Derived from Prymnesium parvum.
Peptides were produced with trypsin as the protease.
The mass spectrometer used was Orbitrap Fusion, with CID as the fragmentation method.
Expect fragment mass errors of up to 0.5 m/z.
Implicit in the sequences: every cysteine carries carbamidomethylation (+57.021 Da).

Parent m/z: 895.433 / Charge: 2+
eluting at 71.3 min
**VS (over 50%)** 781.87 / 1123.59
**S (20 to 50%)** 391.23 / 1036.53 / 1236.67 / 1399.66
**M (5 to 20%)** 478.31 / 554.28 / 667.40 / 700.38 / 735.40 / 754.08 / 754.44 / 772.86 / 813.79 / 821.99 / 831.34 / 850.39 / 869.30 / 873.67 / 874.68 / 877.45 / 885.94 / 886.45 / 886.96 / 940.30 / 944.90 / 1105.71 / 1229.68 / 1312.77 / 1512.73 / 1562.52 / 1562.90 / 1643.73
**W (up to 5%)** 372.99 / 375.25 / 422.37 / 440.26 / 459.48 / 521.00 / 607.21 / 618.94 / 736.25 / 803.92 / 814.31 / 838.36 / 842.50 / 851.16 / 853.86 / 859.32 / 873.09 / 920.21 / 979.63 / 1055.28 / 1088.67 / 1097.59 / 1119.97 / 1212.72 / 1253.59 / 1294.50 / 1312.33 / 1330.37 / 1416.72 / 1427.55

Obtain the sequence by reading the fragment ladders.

At charge 2+, a precursor m/z of 895.433 gives a neutral mass of 1788.851 Da.

Take water plus a proton (19.018) as the start and read the y series from the C-terminus:
y? 478.31: +459.29 = residues not identified by this step
y? 607.21: +128.90 = E
y? 735.40: +128.19 = K/Q
y? 850.39: +114.99 = D
y? 979.63: +129.24 = E
y? 1036.53: +56.90 = G
y? 1123.59: +87.06 = S
y? 1236.67: +113.08 = L/I
y? 1399.66: +162.99 = Y
y? 1562.90: +163.24 = Y
Difference between MH+ and the last y ion: 226.96 = possibly A + R, or K/Q + V, or L/I + N (order not shown)

Reading from the N-terminal end, the b series starts at a proton (1.007):
b? 554.28: +553.27 = residues not identified by this step
b? 667.40: +113.12 = L/I
b? 754.44: +87.04 = S
b? 1312.77: +558.33 = residues not identified by this step
b? 1512.73: +199.96 = possibly A + E, or L/I + S, or T + V (order not shown)
b? 1643.73: +131.00 = M
(MH+ - H2O) less the final b ion: 128.12 = K/Q

Result: [gap 226.96]YYLSGED(K/Q)E[gap 199.96]M(K/Q), incomplete where a mass is shown. Read L as L or I.

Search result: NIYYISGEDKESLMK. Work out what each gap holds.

226.96: NI, 227.127 by calculation
199.96: SL, 200.116 by calculation
The whole peptide comes to 1788.860 Da, against 1788.851 measured.

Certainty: secure, 99%
Ion assignments: y3 or b3 (391.23); y4 (478.31); b4 (554.28); y5 (607.21); y11²⁺ (618.94); b5 (667.40); y12²⁺ or b12²⁺ (700.38); y6 (735.40); y6 isotope (736.25); b6 (754.44); y13²⁺ (781.87); y7 (850.39); p-H2O²⁺ (886.45); y8 (979.63); y9 (1036.53); y10 (1123.59); y11 (1236.67); b11 (1312.77); y12 (1399.66); b13 (1512.73); y13 (1562.90); b14 (1643.73)